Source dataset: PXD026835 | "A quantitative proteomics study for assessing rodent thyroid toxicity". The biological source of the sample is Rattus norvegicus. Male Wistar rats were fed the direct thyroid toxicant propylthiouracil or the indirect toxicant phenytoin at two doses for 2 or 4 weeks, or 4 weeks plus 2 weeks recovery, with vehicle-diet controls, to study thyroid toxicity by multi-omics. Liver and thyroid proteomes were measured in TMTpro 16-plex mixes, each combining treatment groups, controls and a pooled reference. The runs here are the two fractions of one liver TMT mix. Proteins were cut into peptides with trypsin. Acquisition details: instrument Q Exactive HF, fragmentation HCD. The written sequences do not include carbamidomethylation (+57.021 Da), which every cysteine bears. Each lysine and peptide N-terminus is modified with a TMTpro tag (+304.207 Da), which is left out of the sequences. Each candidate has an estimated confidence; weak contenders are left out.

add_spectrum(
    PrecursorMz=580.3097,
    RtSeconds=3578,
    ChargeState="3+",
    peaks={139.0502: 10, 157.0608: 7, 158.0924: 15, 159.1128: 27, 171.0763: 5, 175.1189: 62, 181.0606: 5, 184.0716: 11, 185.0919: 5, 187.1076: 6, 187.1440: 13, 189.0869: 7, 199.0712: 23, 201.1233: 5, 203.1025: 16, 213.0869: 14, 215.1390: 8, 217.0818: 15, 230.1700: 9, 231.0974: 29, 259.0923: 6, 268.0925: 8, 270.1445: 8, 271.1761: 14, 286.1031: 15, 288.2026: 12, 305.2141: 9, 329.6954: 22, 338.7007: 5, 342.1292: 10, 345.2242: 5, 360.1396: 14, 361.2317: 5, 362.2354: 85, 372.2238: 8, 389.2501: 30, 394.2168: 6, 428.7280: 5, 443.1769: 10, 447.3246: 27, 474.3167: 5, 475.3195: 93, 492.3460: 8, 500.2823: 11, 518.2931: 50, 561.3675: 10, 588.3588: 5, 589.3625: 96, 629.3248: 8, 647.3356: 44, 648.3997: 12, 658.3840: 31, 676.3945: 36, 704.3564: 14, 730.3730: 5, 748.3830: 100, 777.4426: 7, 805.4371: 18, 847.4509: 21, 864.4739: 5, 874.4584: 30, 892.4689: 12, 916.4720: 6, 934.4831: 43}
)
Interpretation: GLNSESVTEETLR
Probability: 0.99
Formula: C66[13C]7H124N18[15N]2O28
Theoretical neutral mass: 1737.9069 Da
Precursor mass error: +0.2 ppm
From protein: Carbamoyl-phosphate synthase [ammonia], mitochondrial (Cps1, P07756)
Location: 893-905
Species: Rattus norvegicus
Precursor neutral mass: 1737.907 Da
Order taken from the database: none
Assignments:
mz,ion
158.0924,y1-NH3
159.1128,internal-SV-CO
175.1189,y1
187.1076,internal-SV
187.1440,internal-TL-CO
189.0869,internal-SE-CO
199.0712,internal-SE-H2O
201.1233,internal-VT
203.1025,internal-TE-CO
213.0869,internal-TE-H2O
215.1390,internal-TL
217.0818,internal-SE
231.0974,internal-TE
259.0923,internal-EE
271.1761,y2-NH3
288.2026,y2
305.2141,tag ion
342.1292,internal-TEE-H2O
360.1396,internal-TEE
362.2354,b1
372.2238,y3-NH3
389.2501,y3
447.3246,a2
475.3195,b2
500.2823,y4-H2O
518.2931,y4
561.3675,a3
589.3625,b3
629.3248,y5-H2O
647.3356,y5
648.3997,a4
658.3840,b4-H2O
676.3945,b4
730.3730,y6-H2O
748.3830,y6
777.4426,a5
805.4371,b5
847.4509,y7
864.4739,a6
874.4584,b6-H2O
892.4689,b6
916.4720,y8-H2O
934.4831,y8